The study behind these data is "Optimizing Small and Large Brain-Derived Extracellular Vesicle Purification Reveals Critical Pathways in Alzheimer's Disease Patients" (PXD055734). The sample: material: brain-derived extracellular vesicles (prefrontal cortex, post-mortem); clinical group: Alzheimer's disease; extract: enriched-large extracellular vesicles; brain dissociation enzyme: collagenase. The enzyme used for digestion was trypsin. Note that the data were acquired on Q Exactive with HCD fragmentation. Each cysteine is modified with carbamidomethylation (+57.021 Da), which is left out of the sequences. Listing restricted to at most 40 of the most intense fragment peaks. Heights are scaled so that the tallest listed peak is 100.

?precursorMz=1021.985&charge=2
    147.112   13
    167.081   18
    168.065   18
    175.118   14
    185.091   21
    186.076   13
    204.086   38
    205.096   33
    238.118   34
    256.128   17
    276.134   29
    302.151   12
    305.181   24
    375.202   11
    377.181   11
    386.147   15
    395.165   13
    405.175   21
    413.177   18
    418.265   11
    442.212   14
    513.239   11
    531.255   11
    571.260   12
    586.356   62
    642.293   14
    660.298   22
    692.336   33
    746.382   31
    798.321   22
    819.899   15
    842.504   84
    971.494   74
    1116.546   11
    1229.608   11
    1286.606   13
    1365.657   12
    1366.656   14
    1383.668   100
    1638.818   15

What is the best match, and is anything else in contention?
FGAEPSAPGGGGSPGACPALGTK
Confidence: 99%

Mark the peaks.
y1 = 147.112 | PS-H2O internal = 167.081 | PS internal = 185.091 | b2 = 205.096 | PSA-H2O internal = 238.118 | PSA internal = 256.128 | b3 = 276.134 | y3 = 305.181 | a4 = 377.181 | PGAC internal = 386.147 | b4 = 405.175 | PGGGGS internal = 413.177 | y4 = 418.265 | CPAL internal = 442.212 | y6 = 586.356 | b7-H2O = 642.293 | b7 = 660.298 | y16^2 = 692.336 | y7 = 746.382 | y19^2 = 819.899 | y10 = 971.494 | y15 = 1286.606 | y16-H2O = 1365.657 | y16-H2O isotope = 1366.656 | y16 = 1383.668

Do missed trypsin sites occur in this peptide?
No.

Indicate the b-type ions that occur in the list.
b2, b3, b4 and b7.

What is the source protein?
Reticulon-3 (RTN3, O95197), residues 18 to 40.

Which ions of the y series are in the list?
y1, y3, y4, y6, y7, y10, y15, y16 and y19.